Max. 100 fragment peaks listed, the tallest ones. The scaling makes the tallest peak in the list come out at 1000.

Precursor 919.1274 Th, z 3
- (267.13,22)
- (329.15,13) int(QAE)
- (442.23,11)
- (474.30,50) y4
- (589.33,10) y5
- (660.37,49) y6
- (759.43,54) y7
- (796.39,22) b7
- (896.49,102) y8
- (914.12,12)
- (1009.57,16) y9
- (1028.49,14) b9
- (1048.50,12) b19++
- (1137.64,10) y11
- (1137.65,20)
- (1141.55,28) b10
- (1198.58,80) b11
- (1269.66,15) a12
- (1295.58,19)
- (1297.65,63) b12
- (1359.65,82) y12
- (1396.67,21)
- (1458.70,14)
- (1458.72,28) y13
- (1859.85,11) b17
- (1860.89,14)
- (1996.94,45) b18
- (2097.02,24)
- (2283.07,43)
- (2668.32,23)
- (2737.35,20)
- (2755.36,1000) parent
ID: VQAERPDTMLGVVC(+119.00)GALHVADVSLR (confidence 0.90)
Molecular formula: C115H195N35O37S3; Theoretical neutral mass: 2754.3615 Da; Bonds covered: 13 of 24; Protein's organism: Homo sapiens; Measured neutral mass: 2754.360 Da; Residues the ladder does not order: V1-D7, T8-M9, G15-A16, V22-R25

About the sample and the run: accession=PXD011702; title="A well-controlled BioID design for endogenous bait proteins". This one is from Homo sapiens. Experimental condition: strain: HCT116; material: cells; treatment: doxorubicin and biotin; dose: doxorubicin 1 µM; biotin 50 µM; time: 24 h; medium: McCoy's 5A with dialyzed FBS; extract: streptavidin enrichment of biotinylated proteins. The peptides come from proteins digested with trypsin. Measurements were performed with Q Exactive as the instrument. The peak lists were processed by MaxQuant, which moves fragments of known charge to their 1+ m/z.